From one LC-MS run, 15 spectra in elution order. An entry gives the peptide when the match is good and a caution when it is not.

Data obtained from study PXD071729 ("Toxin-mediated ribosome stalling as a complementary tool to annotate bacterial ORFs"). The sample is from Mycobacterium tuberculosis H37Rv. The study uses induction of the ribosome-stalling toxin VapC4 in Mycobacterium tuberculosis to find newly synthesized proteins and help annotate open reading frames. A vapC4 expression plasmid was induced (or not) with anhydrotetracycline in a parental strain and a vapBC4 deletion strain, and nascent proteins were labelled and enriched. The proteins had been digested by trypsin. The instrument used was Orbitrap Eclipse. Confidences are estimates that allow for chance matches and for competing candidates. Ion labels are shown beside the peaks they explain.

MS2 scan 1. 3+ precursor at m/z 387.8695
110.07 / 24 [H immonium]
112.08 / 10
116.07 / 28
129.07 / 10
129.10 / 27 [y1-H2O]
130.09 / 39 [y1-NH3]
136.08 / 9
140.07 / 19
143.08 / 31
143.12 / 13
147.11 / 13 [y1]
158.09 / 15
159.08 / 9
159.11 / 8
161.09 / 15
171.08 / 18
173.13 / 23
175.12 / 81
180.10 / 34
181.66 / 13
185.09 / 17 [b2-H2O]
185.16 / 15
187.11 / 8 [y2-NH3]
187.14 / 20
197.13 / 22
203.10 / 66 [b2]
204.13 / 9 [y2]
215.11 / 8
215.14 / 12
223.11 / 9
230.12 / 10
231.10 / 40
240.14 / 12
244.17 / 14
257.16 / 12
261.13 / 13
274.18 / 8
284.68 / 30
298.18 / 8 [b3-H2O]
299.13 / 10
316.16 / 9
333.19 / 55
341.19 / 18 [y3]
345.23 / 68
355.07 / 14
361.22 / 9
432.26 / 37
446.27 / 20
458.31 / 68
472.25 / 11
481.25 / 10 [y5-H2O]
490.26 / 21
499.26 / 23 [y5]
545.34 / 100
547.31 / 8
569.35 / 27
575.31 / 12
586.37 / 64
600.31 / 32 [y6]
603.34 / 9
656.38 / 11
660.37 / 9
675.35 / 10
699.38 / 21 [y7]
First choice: TTLM[Oxidation]VTGTHGK, probability 99%
Monoisotopic mass: 1160.5860 Da; Share of listed intensity explained: 22%; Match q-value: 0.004; From protein: UDP-N-acetylmuramate--L-alanine ligase (murC, P9WJL7)

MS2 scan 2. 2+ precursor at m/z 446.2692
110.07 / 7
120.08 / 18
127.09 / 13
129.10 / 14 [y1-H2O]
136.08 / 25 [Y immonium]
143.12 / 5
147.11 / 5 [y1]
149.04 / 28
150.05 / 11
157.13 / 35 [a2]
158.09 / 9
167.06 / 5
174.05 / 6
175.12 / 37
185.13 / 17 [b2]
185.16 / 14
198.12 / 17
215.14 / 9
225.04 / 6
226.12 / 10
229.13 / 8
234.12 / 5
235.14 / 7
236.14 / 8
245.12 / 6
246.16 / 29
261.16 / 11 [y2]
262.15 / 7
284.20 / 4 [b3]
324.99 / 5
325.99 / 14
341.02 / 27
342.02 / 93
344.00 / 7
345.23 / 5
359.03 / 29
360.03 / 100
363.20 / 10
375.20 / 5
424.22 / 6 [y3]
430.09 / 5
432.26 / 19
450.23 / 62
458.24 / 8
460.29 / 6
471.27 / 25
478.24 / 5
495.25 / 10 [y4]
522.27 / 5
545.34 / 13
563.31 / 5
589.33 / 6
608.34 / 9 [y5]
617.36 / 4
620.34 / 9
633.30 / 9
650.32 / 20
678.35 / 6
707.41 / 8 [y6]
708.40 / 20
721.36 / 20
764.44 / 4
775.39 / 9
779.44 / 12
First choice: ALVLAYNK, probability 90%
Monoisotopic mass: 890.5226 Da; Share of listed intensity explained: 15%; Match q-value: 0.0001; From protein: GTPase Der (der, P9WNL3)

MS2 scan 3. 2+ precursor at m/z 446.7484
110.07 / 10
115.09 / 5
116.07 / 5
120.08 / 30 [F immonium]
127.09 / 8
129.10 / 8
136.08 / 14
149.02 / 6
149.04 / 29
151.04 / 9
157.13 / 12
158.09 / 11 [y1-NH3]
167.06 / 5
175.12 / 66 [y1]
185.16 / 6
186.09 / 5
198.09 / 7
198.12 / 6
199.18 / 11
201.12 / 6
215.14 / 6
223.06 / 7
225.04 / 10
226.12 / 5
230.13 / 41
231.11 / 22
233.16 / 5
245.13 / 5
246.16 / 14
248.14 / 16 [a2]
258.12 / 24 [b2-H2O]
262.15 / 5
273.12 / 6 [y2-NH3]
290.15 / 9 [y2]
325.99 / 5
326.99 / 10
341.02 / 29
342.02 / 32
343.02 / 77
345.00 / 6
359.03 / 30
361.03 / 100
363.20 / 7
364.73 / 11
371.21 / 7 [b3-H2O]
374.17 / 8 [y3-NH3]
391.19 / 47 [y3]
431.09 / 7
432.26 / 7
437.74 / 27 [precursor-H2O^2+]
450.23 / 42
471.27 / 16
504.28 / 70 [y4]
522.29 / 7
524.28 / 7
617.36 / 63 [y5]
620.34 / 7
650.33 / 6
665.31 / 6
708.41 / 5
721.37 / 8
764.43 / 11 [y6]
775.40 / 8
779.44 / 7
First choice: QFIITDR, probability 99%
Monoisotopic mass: 891.4814 Da; Share of listed intensity explained: 36%; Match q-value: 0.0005; From protein: Possible PhiRv2 prophage protein (Rv2650c, P71947)

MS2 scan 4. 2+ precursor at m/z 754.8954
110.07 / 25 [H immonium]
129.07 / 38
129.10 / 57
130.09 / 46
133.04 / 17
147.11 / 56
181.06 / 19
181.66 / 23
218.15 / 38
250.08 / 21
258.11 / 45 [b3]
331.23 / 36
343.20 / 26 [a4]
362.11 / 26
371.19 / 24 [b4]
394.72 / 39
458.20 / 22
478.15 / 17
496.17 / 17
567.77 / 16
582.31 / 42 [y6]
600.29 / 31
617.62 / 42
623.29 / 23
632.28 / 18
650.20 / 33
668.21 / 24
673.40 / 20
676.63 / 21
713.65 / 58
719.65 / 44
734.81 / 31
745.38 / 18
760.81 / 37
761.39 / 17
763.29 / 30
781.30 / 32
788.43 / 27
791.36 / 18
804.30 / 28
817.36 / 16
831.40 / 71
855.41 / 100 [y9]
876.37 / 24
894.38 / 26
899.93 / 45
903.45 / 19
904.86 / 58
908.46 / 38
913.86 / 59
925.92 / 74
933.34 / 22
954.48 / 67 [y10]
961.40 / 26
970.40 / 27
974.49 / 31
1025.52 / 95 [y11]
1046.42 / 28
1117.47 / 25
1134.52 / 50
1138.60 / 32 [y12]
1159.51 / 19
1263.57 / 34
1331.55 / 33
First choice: AEGLLAVTGDGAHAAR, probability 90%
Monoisotopic mass: 1507.7743 Da; Share of listed intensity explained: 21%; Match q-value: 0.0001; From protein: Carbamoyl phosphate synthase large chain (carB, P9WPK3)

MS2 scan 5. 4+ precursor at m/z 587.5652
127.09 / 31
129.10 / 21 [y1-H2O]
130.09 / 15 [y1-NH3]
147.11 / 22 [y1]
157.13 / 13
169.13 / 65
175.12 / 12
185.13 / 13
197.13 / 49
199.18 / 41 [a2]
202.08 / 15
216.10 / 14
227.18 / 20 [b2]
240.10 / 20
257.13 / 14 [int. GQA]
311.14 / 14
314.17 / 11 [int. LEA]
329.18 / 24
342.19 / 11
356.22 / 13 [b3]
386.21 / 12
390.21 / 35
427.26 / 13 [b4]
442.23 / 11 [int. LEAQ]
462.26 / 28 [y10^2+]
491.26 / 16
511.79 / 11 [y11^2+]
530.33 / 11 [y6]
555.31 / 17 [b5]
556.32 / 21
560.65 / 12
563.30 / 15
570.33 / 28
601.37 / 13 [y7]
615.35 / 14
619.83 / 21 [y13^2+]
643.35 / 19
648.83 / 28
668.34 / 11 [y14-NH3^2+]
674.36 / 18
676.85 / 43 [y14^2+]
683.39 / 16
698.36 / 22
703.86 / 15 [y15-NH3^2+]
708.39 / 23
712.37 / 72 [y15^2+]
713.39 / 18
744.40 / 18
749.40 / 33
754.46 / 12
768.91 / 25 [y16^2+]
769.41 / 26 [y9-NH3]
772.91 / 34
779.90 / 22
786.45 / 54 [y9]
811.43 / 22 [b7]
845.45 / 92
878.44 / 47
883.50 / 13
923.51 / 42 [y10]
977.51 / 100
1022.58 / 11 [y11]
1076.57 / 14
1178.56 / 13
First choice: LLEAQQQLANSEVHGQAGGGLVK, probability 99%
Monoisotopic mass: 2346.2292 Da; Share of listed intensity explained: 38%; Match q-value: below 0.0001; From protein: Nucleoid-associated protein Rv3716c (Rv3716c, P9WNR9)

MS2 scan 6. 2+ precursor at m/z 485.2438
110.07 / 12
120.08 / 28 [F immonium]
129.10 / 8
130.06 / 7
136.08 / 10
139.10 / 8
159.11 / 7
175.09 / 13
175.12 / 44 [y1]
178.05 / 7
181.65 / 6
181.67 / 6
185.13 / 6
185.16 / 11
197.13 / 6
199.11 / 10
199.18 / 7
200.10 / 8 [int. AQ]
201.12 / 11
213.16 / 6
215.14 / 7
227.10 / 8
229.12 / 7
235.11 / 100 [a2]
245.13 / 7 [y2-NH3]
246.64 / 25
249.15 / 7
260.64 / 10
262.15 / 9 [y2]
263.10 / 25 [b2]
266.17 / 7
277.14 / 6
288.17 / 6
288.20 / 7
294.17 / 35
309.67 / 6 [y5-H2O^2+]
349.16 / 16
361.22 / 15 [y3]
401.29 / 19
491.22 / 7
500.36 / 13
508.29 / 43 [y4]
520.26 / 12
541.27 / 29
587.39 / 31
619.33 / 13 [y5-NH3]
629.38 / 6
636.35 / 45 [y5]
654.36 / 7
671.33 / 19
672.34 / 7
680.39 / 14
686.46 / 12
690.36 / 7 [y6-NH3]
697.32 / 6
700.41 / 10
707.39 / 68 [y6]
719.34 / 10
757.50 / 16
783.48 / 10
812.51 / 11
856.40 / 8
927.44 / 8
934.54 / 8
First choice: DFAQFVSR, probability 99%
Monoisotopic mass: 968.4716 Da; Share of listed intensity explained: 44%; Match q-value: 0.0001; From protein: Glycerol-3-phosphate acyltransferase (plsB, P9WI61)

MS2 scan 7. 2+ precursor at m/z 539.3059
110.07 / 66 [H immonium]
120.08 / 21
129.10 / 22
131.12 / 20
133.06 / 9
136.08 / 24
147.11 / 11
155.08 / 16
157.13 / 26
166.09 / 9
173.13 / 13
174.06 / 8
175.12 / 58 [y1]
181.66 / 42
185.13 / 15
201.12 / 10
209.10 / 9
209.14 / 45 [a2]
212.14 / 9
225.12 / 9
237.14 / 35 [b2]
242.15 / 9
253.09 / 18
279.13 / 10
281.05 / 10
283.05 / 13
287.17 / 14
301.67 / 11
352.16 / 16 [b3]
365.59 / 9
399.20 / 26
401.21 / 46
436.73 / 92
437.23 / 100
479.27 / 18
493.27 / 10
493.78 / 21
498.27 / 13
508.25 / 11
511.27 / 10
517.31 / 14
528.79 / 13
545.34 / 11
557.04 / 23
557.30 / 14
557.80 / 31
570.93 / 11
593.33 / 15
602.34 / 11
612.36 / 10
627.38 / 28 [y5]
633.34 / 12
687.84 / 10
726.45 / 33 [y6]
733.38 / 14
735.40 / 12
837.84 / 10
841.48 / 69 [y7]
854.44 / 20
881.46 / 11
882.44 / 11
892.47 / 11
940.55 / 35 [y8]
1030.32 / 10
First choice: HVDVPELLR, probability 99%
Monoisotopic mass: 1076.5978 Da; Share of listed intensity explained: 28%; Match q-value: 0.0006; From protein: mannose-6-phosphate isomerase (manA, O05898)

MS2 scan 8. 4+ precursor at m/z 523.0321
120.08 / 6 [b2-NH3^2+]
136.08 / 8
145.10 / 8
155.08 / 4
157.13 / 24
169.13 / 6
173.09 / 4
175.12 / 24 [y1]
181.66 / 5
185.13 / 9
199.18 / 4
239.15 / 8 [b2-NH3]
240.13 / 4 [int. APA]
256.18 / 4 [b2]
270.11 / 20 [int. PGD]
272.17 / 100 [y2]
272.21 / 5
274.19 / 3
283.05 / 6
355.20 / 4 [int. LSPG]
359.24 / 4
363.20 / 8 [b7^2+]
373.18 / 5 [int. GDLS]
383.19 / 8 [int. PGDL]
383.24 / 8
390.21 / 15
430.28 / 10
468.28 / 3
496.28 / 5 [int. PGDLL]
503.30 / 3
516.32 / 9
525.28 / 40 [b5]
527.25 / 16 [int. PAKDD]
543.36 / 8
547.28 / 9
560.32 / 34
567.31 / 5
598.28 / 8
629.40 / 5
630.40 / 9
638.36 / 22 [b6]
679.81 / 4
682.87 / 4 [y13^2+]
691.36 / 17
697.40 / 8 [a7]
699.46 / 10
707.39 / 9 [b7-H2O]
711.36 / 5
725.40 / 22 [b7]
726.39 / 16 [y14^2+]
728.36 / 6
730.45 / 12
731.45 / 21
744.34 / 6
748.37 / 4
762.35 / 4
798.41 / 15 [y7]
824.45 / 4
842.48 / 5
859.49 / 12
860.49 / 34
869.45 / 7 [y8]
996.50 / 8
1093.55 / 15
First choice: VRPGDLSPGDLLAPAKDDPR, probability 90%
Monoisotopic mass: 2088.0964 Da; Share of listed intensity explained: 48%; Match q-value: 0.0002; From protein: Uncharacterized protein Rv0877 (Rv0877, P9WKR3)
Probable co-eluting peptide: ALETIELVR, 2+, precursor 522.31. Ions: b2 at 185.13, y2 at 274.19, y4 at 516.32, y5 at 629.40, y6 at 730.45, y7 at 859.49

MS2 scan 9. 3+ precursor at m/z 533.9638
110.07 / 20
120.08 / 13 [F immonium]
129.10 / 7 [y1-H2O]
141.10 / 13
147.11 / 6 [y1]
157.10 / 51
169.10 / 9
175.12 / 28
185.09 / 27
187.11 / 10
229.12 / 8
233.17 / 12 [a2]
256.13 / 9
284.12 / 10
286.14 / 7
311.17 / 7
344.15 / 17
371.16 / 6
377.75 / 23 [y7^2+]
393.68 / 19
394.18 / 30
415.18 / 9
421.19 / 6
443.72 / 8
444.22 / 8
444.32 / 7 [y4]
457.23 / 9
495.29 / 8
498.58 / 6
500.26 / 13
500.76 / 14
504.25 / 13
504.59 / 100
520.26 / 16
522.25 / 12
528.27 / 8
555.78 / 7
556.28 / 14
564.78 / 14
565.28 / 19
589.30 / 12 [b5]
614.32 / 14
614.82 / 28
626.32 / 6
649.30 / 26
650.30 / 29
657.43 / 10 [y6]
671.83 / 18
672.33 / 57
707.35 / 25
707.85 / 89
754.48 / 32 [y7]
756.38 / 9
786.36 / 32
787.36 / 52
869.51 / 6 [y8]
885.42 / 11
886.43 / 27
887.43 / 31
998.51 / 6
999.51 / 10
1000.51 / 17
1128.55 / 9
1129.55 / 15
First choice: FIEQAAADPNVLAIK, probability 90%
Monoisotopic mass: 1598.8668 Da; Share of listed intensity explained: 11%; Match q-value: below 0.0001; From protein: Polyphosphate kinase (ppk, P9WHV9)
Probable co-eluting peptide: SPADVELVHEVMDR, 3+, precursor 532.93. Ions: y1 at 175.12, b2 at 185.09, b3 at 256.13, b4 at 371.16, y3 at 421.19, y4 at 520.26, y5 at 649.30, y6 at 786.36, y7 at 885.42, y8 at 998.51

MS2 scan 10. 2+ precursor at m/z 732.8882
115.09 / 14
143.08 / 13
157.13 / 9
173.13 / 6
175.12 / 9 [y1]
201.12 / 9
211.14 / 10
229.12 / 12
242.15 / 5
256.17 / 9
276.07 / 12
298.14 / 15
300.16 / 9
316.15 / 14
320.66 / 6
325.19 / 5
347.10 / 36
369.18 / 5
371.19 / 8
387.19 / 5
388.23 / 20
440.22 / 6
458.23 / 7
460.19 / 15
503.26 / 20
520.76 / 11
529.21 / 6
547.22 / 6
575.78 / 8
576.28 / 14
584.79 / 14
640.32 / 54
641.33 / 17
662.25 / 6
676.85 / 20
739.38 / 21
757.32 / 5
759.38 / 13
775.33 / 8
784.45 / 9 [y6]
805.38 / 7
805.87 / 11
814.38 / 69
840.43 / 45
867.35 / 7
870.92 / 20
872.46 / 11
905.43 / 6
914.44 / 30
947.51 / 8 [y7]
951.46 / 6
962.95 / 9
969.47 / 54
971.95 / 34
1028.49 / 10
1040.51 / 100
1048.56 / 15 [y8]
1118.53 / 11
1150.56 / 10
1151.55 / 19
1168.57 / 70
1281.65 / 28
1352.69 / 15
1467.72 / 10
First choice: AVVM[Oxidation]TYWNPVLR, probability 90%
Monoisotopic mass: 1463.7595 Da; Share of listed intensity explained: 4%; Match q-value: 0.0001; From protein: Tryptophan synthase alpha chain (trpA, P9WFY1)
Probable co-eluting peptide: AALDSLC[Carbamidomethyl]DALQAETVHDNVR, 3+, precursor 733.35. Ions: b2 at 143.08, b3 at 256.17, b4 at 371.19, y3 at 388.23, b5 at 458.23, y4 at 503.26, y5 at 640.32, y6 at 739.38, y7 at 840.43, y8 at 969.47, y9 at 1040.51, y10 at 1168.57, y11 at 1281.65, y12 at 1352.69, y13 at 1467.72

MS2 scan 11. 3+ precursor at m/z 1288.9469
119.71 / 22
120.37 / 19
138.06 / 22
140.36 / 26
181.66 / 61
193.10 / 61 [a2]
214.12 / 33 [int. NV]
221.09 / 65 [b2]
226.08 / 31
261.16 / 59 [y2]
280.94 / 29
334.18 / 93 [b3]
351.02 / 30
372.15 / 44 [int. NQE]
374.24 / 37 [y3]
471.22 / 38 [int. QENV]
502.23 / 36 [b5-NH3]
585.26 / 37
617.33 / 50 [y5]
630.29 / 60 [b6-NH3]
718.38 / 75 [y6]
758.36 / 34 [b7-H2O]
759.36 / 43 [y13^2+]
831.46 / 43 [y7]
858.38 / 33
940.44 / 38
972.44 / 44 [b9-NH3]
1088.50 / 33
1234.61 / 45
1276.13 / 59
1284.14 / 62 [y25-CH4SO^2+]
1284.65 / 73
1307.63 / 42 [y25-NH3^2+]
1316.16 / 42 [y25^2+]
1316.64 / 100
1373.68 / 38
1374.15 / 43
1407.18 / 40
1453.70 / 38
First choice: GYLANQENVMNPATWSGTGVVASHM[Oxidation]TATEITNELNK, probability 80%; GYLANQENVM[Oxidation]NPATWSGTGVVASHMTATEITNELNK, probability 5%
The doubt is over which residue is modified.
From protein: ESAT-6-like protein EsxD (esxD, O05453)

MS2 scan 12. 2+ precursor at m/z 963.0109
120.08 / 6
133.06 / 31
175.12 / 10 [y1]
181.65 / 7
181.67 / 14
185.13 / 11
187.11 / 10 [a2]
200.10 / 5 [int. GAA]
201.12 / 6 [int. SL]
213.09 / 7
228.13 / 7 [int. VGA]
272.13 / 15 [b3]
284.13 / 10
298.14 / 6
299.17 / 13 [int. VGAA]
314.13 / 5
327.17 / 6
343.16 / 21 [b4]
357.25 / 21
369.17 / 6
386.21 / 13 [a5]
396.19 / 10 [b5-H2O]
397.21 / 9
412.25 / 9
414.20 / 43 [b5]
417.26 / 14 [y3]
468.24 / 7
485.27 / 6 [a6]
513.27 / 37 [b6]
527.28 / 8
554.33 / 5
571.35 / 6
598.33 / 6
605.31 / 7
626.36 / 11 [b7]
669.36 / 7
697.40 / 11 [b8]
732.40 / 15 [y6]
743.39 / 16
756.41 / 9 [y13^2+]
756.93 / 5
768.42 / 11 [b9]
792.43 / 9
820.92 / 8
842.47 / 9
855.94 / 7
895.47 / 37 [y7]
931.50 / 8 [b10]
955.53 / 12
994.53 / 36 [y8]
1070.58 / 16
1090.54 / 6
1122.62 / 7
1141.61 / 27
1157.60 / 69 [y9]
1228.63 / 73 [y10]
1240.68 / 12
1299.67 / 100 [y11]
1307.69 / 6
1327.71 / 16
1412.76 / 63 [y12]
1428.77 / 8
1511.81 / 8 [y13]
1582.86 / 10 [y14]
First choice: DVGAAVLAAYVYSLDNKR, probability 99%
Monoisotopic mass: 1924.0054 Da; Share of listed intensity explained: 65%; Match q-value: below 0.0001; From protein: Probable conserved membrane protein (Rv3587c, O53572)
Probable co-eluting peptide: LATPDTSVADLVGDVDPIK, 2+, precursor 963.51. Ions: b2 at 185.13, y3 at 357.25, y7 at 743.39, y10 at 1070.58, y11 at 1141.61, y12 at 1240.68, y13 at 1327.71, y14 at 1428.77

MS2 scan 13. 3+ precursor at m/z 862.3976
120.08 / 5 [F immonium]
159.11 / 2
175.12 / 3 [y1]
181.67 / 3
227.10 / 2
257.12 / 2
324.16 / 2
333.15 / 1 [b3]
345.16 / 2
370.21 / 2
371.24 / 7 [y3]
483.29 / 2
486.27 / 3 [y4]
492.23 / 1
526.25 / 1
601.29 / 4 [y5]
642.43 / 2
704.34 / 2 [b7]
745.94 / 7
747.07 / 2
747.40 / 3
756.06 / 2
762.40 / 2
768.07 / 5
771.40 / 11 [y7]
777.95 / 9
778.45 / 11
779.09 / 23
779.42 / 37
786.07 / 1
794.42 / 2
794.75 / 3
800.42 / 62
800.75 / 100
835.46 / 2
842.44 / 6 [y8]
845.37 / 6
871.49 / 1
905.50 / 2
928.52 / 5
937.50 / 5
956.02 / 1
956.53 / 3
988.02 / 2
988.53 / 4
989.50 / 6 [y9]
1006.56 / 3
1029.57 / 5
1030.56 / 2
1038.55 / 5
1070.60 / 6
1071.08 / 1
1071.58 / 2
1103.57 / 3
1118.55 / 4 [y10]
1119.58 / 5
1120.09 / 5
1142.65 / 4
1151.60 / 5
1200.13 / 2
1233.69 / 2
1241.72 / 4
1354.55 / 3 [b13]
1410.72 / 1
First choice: NAFGSQVDSFEGDIEFAGLDDPVR, probability 90%
Monoisotopic mass: 2584.1718 Da; Share of listed intensity explained: 13%; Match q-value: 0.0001; From protein: Pyridoxal 5'-phosphate synthase subunit PdxT (pdxT, P9WII7)

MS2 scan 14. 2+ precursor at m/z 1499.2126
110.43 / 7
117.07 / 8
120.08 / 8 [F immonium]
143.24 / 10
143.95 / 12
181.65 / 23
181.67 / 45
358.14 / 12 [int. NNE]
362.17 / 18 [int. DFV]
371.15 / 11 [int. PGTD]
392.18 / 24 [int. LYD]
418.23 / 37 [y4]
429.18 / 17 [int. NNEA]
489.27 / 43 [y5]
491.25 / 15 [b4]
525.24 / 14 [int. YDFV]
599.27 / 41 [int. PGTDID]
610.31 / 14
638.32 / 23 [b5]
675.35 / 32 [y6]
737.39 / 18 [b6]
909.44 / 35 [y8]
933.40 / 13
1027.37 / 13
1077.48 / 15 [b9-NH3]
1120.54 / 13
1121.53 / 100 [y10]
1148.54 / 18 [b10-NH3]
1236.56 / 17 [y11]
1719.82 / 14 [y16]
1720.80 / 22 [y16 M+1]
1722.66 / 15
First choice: VLYDFVNNEALPGTDIDPDSFWAGVDK, probability 90%
Monoisotopic mass: 2996.4080 Da; Share of listed intensity explained: 76%; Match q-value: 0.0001; From protein: Malate synthase G (glcB, P9WK17)

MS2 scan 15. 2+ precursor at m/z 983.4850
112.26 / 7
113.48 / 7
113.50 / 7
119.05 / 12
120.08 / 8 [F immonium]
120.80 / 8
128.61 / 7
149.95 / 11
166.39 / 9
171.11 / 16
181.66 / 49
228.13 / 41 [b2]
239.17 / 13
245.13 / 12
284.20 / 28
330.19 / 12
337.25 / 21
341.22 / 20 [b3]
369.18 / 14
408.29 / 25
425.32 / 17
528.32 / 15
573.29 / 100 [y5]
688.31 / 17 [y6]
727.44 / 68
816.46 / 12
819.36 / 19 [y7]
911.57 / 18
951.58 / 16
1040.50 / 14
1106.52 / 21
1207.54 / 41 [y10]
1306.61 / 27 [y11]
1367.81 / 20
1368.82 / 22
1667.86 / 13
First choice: LNLATFVTTWMDPEAEK, probability 90%
Monoisotopic mass: 1964.9554 Da; Share of listed intensity explained: 36%; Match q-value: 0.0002; From protein: Glutamate decarboxylase (gadB, I6YG46)